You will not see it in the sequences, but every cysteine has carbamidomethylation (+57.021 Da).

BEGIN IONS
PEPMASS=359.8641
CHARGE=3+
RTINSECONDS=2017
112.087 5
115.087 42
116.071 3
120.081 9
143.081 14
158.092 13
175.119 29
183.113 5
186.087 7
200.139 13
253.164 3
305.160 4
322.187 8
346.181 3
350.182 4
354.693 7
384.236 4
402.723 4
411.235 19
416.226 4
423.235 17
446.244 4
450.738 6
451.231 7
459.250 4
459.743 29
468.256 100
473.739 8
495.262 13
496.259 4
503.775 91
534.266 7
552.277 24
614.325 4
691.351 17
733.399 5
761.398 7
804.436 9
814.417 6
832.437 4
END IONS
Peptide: AANLRETFR (99%)
Theoretical neutral mass: 1076.5727 Da
Share of listed intensity explained: 85%
Backbone bonds with an ion: 8 of 8
From protein: Caspase-3 (CASP3, P42574)
Residues: 71-79
Protein's organism: Homo sapiens
Precursor neutral mass: 1076.570 Da
Order not fixed by the main ion series: none
Peak identities:
- y(7)(2+), 468.256
- y(8)(2+), 503.775
- a(2), 115.087
- y(7)-NH3(2+), 459.743
- y(1), 175.119
- y(4), 552.277
- y(6)(2+), 411.235
- y(5)-NH3, 691.351
- y(3), 423.235
- b(2), 143.081
- y(8)-NH3(2+), 495.262
- y(1)-NH3, 158.092
- y(6)-NH3, 804.436
- immonium F, 120.081
- y(2), 322.187
- y(5)(2+), 354.693
- y(4)-H2O, 534.266
- AN internal, 186.087
- immonium R-NH3, 112.087
- y(2)-NH3, 305.160
- y(6)-NH3(2+), 402.723
- NLR internal, 384.236
- y(7)-H2O(2+), 459.250
- y(5)-NH3(2+), 346.181

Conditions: Sampled organism(s): Homo sapiens. The spectra were recorded with HCD fragmentation.